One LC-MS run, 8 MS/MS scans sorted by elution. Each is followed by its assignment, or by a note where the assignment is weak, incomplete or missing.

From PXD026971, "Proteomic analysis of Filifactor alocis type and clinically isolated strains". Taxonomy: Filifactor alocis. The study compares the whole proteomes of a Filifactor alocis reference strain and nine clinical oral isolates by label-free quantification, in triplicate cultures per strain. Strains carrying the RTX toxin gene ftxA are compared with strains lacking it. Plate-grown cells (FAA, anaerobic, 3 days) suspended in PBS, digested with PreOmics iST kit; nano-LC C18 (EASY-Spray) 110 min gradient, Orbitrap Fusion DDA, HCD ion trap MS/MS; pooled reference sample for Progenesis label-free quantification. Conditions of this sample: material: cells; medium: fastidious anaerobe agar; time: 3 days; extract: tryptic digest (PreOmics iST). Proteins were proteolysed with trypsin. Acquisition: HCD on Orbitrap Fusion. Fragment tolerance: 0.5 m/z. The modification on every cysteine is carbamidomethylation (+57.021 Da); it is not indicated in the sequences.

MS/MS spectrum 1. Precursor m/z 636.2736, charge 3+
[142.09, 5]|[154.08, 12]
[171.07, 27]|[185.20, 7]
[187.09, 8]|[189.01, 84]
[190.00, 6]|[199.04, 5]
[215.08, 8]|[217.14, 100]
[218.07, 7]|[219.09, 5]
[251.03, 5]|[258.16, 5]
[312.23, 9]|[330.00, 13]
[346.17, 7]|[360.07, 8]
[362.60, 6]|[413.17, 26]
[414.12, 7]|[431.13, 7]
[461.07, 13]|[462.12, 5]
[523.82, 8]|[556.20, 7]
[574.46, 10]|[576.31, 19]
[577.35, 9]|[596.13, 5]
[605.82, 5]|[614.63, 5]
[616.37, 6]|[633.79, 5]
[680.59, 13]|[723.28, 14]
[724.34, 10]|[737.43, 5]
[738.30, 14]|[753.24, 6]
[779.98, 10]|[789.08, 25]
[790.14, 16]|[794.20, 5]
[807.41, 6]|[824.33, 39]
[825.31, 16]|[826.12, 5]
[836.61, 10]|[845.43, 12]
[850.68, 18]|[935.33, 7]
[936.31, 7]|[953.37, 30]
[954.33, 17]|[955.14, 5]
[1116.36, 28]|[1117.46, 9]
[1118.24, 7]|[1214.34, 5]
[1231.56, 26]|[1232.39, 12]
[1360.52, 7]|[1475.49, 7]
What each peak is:
413.17 y3
576.31 y4
723.28 y5
824.33 y6
1116.36 y8
1231.56 y9
616.37 y9 2+
1360.52 y10
680.59 y10 2+
789.08 y12 2+
845.43 y13 2+
217.14 b2
330.00 b3
431.13 b4
258.16 y2-H2O
779.98 y12-H2O 2+
199.04 b2-H2O
312.23 b3-H2O
189.01 a2
738.30 y11 2+ or b12-H2O 2+
953.37 y7 or b8
414.12 y3 13C
577.35 y4 13C
825.31 y6 13C
1117.46 y8 13C
1232.39 y9 13C
Proposed sequence: SELTDEDYETFYHEK with an M+1 precursor [very strong]
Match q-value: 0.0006; Residues the ladder does not order: S1-E2, Y8-E9, H13-K15

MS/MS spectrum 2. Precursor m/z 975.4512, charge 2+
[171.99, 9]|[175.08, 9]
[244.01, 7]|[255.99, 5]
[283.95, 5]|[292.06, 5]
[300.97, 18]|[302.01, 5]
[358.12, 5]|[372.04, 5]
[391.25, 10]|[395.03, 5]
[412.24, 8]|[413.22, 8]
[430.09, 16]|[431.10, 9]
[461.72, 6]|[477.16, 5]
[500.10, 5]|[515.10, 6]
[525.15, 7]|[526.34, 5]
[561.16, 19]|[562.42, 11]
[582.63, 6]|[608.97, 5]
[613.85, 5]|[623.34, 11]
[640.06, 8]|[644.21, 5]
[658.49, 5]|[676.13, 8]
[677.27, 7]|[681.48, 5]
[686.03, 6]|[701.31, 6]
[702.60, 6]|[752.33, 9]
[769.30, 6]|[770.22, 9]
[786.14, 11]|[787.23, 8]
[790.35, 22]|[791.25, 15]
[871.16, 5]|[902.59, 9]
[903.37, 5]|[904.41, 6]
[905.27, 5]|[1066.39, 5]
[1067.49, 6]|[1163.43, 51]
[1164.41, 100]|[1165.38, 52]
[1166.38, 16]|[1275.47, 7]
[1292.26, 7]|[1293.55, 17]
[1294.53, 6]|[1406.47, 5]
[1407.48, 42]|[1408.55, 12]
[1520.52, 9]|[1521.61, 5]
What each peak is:
175.08 y1
391.25 y3
561.16 y5
676.13 y6
790.35 y7
1066.39 y9
1163.43 y10
1406.47 y12
171.99 b2
300.97 b3
430.09 b4
786.14 b7
1275.47 y11-NH3
283.95 b3-NH3
412.24 b4-H2O
525.15 b5-H2O
640.06 b6-NH3
769.30 b7-NH3
515.10 a5
791.25 y7 13C
Proposed sequence: NGEELNEPYINDGITDR with an M+1 precursor [moderate]; else NGEELNEPYIN(+0.98)DGITDR [very weak]; else NGEELN(+0.98)EPYINDGITDR [very weak]

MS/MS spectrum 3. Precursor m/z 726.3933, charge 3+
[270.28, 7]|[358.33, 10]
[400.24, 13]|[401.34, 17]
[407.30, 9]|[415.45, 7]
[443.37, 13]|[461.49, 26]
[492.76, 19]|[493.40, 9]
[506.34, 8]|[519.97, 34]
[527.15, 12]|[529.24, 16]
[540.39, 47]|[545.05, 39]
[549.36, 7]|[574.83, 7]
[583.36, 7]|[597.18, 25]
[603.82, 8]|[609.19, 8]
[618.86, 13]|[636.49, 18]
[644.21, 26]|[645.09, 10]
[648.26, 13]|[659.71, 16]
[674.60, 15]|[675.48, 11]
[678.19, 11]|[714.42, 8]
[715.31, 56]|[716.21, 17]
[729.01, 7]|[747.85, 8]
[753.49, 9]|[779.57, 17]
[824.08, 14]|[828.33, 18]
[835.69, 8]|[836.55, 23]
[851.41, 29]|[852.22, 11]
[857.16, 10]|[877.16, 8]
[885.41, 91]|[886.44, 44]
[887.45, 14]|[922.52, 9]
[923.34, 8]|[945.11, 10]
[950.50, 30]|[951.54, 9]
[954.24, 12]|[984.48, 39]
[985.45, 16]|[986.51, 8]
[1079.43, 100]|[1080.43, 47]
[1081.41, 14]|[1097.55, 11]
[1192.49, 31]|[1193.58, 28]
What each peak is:
400.24 y3
529.24 y4
644.21 y5
715.31 y6
358.33 y6 2+
828.33 y7
885.41 y8
443.37 y8 2+
984.48 y9
492.76 y9 2+
1097.55 y10
549.36 y10 2+
954.24 y17 2+
270.28 b3
407.30 b4
506.34 b5
851.41 b8
950.50 b9
1079.43 b10
540.39 b10 2+
1192.49 b11
945.11 y17-H2O 2+
645.09 y5 13C
716.21 y6 13C
852.22 b8 13C
886.44 y8 13C
951.54 b9 13C
985.45 y9 13C
1080.43 b10 13C
1193.58 b11 13C
Proposed sequence: GVLHVSEEVEIVGLADEPRK with an M+1 precursor [very strong]
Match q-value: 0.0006; Residues the ladder does not order: G1-L3, S6-E8, P18-K20

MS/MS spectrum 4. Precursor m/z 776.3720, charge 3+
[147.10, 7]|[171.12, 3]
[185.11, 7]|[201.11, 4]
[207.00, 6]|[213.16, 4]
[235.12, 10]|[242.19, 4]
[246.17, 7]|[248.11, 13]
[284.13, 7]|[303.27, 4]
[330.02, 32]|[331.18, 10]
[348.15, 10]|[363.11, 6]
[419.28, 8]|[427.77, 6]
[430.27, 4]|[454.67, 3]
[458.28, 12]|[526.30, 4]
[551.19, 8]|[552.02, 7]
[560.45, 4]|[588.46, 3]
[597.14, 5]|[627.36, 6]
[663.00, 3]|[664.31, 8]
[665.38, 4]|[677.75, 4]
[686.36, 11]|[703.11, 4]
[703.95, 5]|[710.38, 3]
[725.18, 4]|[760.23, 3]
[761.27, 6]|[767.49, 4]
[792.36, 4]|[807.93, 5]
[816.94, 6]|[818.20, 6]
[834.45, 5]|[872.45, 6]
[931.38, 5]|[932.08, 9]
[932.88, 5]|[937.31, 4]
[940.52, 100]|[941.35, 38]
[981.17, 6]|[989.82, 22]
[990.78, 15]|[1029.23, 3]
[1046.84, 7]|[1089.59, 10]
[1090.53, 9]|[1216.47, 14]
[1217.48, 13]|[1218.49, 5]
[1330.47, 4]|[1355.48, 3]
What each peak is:
147.10 y1
248.11 y2
363.11 y3
597.14 y5
760.23 y6
1216.47 y11
834.45 y15 2+
940.52 y17 2+
989.82 y18 2+
235.12 b2
348.15 b3
931.38 y17-H2O 2+
207.00 a2
419.28 a4
330.02 b6 2+ or b3-H2O
1217.48 y11 13C
Proposed sequence: FSIVPDSNHIGAAQEYAYDTK with an M+1 precursor [very strong]
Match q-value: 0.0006; Residues the ladder does not order: F1-S2, P5-D6, S7-I10, G11-E15, A17-Y18

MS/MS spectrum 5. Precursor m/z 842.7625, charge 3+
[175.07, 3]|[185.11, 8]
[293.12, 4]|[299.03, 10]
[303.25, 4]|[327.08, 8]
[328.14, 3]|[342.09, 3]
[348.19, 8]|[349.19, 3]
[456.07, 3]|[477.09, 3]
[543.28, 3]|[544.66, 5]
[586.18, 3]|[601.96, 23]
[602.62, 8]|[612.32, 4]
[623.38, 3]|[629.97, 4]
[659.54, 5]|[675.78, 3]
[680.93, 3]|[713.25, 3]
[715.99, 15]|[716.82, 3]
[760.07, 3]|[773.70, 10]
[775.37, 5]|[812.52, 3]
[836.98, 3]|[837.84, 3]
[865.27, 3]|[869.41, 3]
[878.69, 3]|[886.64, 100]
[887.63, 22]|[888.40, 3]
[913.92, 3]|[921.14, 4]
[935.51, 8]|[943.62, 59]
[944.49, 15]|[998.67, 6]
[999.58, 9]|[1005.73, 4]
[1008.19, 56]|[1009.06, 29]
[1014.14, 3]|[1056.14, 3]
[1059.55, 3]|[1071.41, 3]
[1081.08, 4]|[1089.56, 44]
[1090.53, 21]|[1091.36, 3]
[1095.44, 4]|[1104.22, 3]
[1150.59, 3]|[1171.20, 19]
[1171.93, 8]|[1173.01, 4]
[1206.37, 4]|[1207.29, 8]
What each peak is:
175.07 y1
303.25 y2
869.41 y7
1089.56 y9
601.96 y10 2+
659.54 y11 2+
715.99 y12 2+
773.70 y13 2+
837.84 y14 2+
886.64 y15 2+
943.62 y16 2+
1008.19 y17 2+
1171.20 y19 2+
185.11 b2
348.19 b3
1095.44 b9
1090.53 y9 13C
Proposed sequence: LAYYENPEDLDLGYRPTIVQR with an M+1 precursor [very strong]
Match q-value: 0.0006; Residues the ladder does not order: L1-A2, G13-Y14, R15-V19

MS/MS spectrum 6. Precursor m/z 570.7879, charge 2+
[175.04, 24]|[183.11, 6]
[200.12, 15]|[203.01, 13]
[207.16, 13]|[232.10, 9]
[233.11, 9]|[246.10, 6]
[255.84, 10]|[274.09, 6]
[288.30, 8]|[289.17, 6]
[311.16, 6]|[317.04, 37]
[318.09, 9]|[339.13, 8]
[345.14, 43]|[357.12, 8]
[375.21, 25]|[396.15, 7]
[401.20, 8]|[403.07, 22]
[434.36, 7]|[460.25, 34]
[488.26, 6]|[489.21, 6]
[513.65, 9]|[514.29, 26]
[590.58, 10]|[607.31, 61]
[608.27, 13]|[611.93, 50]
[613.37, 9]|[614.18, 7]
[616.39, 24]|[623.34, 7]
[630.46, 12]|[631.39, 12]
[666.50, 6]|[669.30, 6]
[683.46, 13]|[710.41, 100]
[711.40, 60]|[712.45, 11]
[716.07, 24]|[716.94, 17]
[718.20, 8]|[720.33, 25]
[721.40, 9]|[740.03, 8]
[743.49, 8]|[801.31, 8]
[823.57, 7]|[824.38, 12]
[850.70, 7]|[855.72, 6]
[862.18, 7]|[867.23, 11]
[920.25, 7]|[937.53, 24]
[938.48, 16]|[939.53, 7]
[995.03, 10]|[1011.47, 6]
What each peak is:
175.04 y1
232.10 y2
345.14 y3
460.25 y4
607.31 y5
720.33 y6
434.36 y7 2+
1011.47 y9
274.09 b3
403.07 b4-H2O
246.10 a3
608.27 y5 13C
721.40 y6 13C
Proposed sequence: EGSFLFN(+0.98)LGR [very strong]
Precursor error: +0.1 ppm; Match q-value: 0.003; Residues the ladder does not order: G2-S3

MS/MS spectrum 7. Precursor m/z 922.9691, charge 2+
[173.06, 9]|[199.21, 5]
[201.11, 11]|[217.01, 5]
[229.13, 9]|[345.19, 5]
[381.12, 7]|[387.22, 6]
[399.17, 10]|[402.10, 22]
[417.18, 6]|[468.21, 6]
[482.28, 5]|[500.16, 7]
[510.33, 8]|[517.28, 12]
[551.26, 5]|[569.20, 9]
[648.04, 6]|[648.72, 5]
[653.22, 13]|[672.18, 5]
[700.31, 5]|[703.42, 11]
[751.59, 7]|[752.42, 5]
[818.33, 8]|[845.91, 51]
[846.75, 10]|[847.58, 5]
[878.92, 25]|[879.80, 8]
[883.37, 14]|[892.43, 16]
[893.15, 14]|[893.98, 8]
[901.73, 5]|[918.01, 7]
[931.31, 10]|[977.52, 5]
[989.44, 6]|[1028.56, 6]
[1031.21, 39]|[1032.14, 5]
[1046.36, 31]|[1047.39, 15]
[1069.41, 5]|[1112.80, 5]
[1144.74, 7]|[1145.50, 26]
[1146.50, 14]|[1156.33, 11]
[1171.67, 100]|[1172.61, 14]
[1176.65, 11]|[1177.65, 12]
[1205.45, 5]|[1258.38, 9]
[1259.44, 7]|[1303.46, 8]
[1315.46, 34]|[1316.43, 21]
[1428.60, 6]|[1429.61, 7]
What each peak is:
345.19 y3
402.10 y4
517.28 y5
703.42 y6
818.33 y7
931.31 y8
1046.36 y9
1145.50 y10
1258.38 y11
1315.46 y12
1428.60 y13
201.11 b2
417.18 b4
700.31 b7
500.16 y5-NH3
1028.56 y9-H2O
399.17 b4-H2O
569.20 b6-H2O
173.06 a2
672.18 a7
1047.39 y9 13C
1146.50 y10 13C
1259.44 y11 13C
1316.43 y12 13C
1429.61 y13 13C
Proposed sequence: SLSELGLVDIDWN(+0.98)GPTK [very strong]
Precursor error: +1.8 ppm; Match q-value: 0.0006; Residues the ladder does not order: S1-L2, S3-E4, P15-K17

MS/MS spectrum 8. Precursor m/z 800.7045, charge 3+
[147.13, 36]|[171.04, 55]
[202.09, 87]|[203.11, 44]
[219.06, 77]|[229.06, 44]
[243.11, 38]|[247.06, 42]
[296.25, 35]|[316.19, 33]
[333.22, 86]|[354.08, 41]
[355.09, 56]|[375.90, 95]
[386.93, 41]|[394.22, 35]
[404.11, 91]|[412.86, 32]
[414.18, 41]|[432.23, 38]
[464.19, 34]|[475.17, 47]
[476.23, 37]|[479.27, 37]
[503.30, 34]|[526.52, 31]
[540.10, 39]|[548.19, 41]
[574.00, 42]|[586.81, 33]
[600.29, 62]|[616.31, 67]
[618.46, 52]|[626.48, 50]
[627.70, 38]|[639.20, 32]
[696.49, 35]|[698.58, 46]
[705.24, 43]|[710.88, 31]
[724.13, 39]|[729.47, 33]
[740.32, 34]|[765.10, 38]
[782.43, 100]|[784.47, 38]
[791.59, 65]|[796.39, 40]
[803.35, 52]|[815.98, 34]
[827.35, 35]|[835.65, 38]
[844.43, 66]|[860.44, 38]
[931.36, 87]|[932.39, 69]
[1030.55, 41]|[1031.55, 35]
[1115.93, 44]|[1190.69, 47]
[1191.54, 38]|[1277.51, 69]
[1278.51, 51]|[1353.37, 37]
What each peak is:
147.13 y1
333.22 y3
404.11 y4
503.30 y5
616.31 y6
931.36 y9
1030.55 y10
1190.69 y11
1277.51 y12
639.20 y12 2+
705.24 y13 2+
247.06 b2
475.17 b4
844.43 b8
219.06 a2
1191.54 y11 13C
1278.51 y12 13C
Proposed sequence: DMEVALNAFMSCVEDALVAGEK with an M+1 precursor [very strong]
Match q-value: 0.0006; Residues the ladder does not order: D1-M2, E3-V4, A5-A8, E14-A16, G20-E21